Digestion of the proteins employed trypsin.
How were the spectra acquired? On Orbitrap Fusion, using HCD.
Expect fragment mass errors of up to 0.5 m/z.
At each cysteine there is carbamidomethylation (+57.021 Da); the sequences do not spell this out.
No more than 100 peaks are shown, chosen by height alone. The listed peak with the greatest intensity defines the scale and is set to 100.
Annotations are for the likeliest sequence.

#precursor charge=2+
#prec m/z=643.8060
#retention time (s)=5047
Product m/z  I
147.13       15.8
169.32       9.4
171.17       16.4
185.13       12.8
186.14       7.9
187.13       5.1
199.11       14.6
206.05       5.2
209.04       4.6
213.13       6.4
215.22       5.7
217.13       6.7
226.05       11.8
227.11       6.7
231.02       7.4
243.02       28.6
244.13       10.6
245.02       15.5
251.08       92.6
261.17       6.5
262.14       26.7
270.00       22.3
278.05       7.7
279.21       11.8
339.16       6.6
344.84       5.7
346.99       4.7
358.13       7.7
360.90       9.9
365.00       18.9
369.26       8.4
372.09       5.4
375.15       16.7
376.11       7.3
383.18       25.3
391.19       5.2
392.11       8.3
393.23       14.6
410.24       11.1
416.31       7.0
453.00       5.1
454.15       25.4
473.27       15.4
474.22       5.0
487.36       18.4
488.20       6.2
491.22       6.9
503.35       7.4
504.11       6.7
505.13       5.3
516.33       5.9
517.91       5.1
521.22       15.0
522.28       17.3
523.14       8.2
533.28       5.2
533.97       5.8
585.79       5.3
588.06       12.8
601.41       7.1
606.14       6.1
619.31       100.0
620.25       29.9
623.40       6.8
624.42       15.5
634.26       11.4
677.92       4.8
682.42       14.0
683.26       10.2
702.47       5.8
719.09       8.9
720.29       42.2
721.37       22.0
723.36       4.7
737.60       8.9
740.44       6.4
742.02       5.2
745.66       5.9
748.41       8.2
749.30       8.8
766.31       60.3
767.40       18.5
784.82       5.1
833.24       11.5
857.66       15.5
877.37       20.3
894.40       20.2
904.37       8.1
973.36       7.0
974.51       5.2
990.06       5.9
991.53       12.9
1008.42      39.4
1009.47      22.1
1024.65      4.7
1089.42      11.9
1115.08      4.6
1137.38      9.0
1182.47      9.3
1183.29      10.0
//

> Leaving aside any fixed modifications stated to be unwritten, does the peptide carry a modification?
No reportable modification.

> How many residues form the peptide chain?
Residues: 10.

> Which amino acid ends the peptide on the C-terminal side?
Lysine [K].

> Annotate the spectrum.
y1: 147.13
y2: 262.14
y3: 375.15
y4: 522.28
y5: 619.31
y6: 766.31
y7: 894.40
y8: 1008.42
b3: 393.23
b4: 521.22
y2-NH3: 245.02
y3-NH3: 358.13
y6-H2O: 748.41
y6-NH3: 749.30
y7-NH3: 877.37
b2-H2O: 261.17
a2: 251.08
a3: 365.00
y5 M+1: 620.25
y6 M+1: 767.40
y8 M+1: 1009.47

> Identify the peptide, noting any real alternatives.
DYNQFPFLDK
Match confidence: 99%
Runners-up: none close